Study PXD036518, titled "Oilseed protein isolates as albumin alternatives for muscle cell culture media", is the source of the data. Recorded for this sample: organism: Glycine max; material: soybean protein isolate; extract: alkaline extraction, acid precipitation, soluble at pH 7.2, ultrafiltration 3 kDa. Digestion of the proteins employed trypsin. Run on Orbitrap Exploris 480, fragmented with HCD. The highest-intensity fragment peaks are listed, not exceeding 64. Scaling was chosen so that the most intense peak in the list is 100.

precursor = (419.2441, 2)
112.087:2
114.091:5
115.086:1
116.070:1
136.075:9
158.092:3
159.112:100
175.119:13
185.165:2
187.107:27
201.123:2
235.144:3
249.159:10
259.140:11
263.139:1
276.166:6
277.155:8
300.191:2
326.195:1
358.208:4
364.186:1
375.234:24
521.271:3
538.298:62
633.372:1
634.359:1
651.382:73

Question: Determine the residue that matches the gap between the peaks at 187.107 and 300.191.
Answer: The difference is 113.084, which corresponds to leucine or isoleucine (L/I), residue mass 113.084.

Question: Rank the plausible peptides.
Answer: SVIYVTR, probability 99%

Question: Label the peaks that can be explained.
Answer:
y1 +R	175.119
y2 +T	276.166
y3 +V	375.234
y4 +Y	538.298
y5 +I	651.382
y5^2+	326.195
b2 +SV	187.107
b3 +I	300.191
y1-17	158.092
y2-17	259.140
y3-17	358.208
y4-17	521.271
y5-18	633.372
y5-17	634.359
a2	159.112
internal VT	201.123
internal YV-28	235.144
internal IY-28	249.159
internal YV	263.139
internal IY	277.155
internal YVT	364.186
R-17 immonium	112.087
Y immonium	136.075

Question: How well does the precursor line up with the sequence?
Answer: The theoretical value, m/z 419.2451, yields a relative error of -2.3 ppm.

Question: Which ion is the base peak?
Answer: The signal at m/z 159.112 corresponds to a2, namely the first 2 residues (SV), charge 1+, minus CO.